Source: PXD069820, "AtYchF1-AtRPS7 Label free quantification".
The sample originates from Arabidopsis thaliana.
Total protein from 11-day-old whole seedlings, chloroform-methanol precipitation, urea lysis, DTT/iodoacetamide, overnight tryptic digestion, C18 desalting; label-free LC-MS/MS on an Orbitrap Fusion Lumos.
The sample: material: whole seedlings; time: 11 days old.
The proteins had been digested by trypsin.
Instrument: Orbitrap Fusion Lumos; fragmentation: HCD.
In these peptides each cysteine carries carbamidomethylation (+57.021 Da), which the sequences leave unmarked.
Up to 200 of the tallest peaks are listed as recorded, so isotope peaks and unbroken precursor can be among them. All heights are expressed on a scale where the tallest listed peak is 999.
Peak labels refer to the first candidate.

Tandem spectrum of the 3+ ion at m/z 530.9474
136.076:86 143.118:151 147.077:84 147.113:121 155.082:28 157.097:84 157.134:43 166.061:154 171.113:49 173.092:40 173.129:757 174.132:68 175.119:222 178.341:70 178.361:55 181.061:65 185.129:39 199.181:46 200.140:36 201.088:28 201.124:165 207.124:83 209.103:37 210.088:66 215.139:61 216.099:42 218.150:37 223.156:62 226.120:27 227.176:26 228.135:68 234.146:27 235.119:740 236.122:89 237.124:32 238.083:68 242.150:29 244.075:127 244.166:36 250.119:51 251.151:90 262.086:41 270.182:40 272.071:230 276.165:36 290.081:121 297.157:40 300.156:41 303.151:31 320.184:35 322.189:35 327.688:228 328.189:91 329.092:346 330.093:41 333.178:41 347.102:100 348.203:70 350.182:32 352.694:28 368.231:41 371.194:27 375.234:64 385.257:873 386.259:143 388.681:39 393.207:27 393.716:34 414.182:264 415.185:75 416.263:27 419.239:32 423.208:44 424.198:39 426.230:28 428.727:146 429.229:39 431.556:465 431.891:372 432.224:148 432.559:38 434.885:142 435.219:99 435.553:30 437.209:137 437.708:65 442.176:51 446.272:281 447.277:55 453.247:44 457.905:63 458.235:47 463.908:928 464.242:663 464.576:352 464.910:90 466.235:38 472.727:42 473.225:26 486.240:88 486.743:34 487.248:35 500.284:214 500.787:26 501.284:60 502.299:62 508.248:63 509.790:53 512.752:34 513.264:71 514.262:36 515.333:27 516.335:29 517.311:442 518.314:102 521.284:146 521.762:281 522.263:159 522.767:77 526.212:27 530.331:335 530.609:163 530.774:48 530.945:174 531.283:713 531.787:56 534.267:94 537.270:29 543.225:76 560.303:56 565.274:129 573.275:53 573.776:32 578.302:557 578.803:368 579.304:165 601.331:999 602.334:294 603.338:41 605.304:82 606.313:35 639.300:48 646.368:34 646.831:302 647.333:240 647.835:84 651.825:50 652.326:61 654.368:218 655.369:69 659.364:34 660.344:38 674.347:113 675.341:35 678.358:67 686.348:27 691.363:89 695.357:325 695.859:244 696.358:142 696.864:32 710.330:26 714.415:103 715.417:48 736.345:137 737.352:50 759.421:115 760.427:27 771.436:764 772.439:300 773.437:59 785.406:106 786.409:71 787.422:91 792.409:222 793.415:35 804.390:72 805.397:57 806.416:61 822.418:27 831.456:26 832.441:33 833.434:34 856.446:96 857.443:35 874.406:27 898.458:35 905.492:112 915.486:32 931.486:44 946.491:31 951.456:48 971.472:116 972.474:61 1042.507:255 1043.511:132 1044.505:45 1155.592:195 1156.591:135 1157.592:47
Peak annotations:
| m/z | ion |
|---|---|
| 175.119 | y1 +R |
| 276.165 | y2 +T |
| 375.234 | y3 +V |
| 446.272 | y4 +A |
| 517.311 | y5 +A |
| 654.368 | y6 +H |
| 327.688 | y6++ |
| 785.406 | y7 +M |
| 393.207 | y7++ |
| 856.446 | y8 +A |
| 428.727 | y8++ |
| 971.472 | y9 +D |
| 486.240 | y9++ |
| 1042.507 | y10 +A |
| 521.762 | y10++ |
| 1155.592 | y11 +L |
| 578.302 | y11++ |
| 646.831 | y12++ +H |
| 431.556 | y12+++ |
| 695.357 | y13++ +P |
| 463.908 | y13+++ |
| 201.124 | b2 +TV |
| 500.284 | y5-NH3 |
| 512.752 | y10-H2O++ |
| 686.348 | y13-H2O++ |
| 173.129 | a2 |
| 270.182 | a3 |
| 530.609 | precursor+++ |
| 242.150 | AAV internal |
| 300.156 | LAD internal |
| 322.189 | HLA internal |
| 348.203 | PHL internal |
| 371.194 | LADA internal |
| 419.239 | PHLA internal |
| 534.267 | PHLAD internal |
| 605.304 | PHLADA internal |
| 174.132 | a2 iso1 |
| 328.189 | y6++ iso1 |
| 429.229 | y8++ iso1 |
| 431.891 | y12+++ iso1 |
| 432.224 | y12+++ iso2 |
| 432.559 | y12+++ iso3 |
| 447.277 | y4 iso1 |
| 464.242 | y13+++ iso1 |
| 464.576 | y13+++ iso2 |
| 464.910 | y13+++ iso3 |
| 486.743 | y9++ iso1 |
| 487.248 | y9++ iso2 |
| 501.284 | y5-NH3 iso1 |
| 518.314 | y5 iso1 |
| 522.263 | y10++ iso1 |
| 522.767 | y10++ iso2 |
| 530.945 | precursor+++ iso1 |
| 578.803 | y11++ iso1 |
| 579.304 | y11++ iso2 |
| 647.333 | y12++ iso1 |
| 647.835 | y12++ iso2 |
| 655.369 | y6 iso1 |
| 695.859 | y13++ iso1 |
| 696.358 | y13++ iso2 |
| 696.864 | y13++ iso3 |
| 786.409 | y7 iso1 |
| 857.443 | y8 iso1 |
| 972.474 | y9 iso1 |
| 1043.511 | y10 iso1 |
| 1156.591 | y11 iso1 |
| 1157.592 | y11 iso2 |
Possible peptides:
#1 TVPHLADAMHAAVTR isolated at M+1 | 90%
Formula: C68H112N22O20S; Order not fixed by the main ion series: T1-V2
Likely also present: ECGITDPLR, 2+, precursor 530.76. Ions: b2 290.081, b3 347.102, y3 385.257, y5 601.331, y6 714.415, y7 771.436